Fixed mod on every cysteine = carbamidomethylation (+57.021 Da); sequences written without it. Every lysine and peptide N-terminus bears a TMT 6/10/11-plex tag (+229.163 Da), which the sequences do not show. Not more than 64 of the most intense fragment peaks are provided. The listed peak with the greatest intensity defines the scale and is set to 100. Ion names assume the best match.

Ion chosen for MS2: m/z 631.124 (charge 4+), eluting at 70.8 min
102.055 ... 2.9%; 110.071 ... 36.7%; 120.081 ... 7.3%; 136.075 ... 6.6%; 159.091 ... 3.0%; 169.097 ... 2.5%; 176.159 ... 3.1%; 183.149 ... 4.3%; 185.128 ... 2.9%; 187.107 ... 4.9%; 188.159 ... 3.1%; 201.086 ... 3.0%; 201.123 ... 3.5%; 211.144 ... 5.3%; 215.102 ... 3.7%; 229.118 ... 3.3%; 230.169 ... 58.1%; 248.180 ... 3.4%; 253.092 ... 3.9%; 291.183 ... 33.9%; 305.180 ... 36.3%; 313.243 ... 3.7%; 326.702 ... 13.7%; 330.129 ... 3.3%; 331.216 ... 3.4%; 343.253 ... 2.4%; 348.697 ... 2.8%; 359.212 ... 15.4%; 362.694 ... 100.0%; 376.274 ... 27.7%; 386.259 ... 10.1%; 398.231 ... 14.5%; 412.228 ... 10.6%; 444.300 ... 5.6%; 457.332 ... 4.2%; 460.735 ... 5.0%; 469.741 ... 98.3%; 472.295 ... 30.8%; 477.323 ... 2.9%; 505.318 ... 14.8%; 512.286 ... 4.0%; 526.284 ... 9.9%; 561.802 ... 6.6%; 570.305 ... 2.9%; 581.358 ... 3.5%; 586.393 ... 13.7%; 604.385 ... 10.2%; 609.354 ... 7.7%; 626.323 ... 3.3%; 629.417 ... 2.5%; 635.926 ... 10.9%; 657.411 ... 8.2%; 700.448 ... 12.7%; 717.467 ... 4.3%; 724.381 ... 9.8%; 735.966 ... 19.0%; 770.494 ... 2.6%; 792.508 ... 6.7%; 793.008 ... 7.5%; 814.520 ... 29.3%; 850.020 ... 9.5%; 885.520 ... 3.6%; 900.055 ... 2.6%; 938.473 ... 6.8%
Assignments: y1 376.27, y2 505.32, y3 604.39, y4 717.47, y5 814.52, y6(2+) 586.39, y7(2+) 635.93, y8(2+) 700.45, y9(2+) 735.97, y10(2+) 792.51, y11(2+) 850.02, b1 359.21, b2 472.30, b3 609.35, b3(2+) 305.18, b4 724.38, b4(2+) 362.69, b5(2+) 412.23, b6 938.47, b6(2+) 469.74, b7(2+) 526.28, b8(2+) 561.80, b9(2+) 626.32, b6-H2O(2+) 460.74, a1 331.22, a2 444.30, a3 581.36, internal-PL-CO 183.15, internal-LA 185.13, internal-DV-CO 187.11, internal-AE 201.09, internal-DL-CO 201.12, internal-PL 211.14, internal-DV 215.10, internal-DL 229.12, internal-HD 253.09, internal-DVD 330.13, internal-VK 457.33, internal-AEVK 657.41, immonium E 102.06, immonium H 110.07, intact tag 230.17, y10(2+)+i 793.01
Peptide: ELHDVDLAEVKPLVEK (confidence 99%)
Chemical formula: C106[13C]12H196N23[15N]3O33 | Theoretical neutral mass: 2520.4772 Da | Intensity explained: 84% | Bond coverage: 15 of 15 | Observed mass: 2520.467 Da | Order not fixed by the main ion series: none

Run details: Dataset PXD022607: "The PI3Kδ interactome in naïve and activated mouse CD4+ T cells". The biological material was derived from Mus musculus. Conditions of this sample: material: CD4+ T cell blasts; extract: streptavidin affinity purification; mixed: p110δ-AviTag vs control pull-down, unstimulated vs TCR-stimulated. Protein digestion was performed with trypsin. Instrument used: Q Exactive Plus. Fragmentation used: HCD.